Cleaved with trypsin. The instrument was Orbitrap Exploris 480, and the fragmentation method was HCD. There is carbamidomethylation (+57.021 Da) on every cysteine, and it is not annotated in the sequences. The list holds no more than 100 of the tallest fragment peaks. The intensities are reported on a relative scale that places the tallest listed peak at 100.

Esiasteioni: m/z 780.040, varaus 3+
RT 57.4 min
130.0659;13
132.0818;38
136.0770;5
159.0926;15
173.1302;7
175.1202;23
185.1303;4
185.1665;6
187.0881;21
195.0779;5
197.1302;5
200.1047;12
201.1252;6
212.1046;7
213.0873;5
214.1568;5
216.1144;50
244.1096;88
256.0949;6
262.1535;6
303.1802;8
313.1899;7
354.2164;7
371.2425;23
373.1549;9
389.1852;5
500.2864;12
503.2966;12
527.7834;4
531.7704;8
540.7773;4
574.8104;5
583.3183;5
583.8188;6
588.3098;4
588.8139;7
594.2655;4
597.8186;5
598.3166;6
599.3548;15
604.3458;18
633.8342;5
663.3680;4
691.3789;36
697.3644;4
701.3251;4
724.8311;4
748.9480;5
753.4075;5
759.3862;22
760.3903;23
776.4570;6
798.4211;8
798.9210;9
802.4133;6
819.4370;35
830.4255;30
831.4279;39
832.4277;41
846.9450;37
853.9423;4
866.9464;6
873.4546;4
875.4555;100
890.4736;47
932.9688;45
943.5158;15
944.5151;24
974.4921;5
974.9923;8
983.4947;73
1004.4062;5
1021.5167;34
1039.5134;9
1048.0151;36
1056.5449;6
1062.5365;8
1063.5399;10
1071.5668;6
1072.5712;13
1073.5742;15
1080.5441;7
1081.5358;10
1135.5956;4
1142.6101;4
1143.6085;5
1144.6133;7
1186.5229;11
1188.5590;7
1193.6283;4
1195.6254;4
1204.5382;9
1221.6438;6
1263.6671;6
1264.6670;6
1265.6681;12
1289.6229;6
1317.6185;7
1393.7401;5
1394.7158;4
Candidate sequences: no peptide assigned
Neutral mass: 2337.098 Da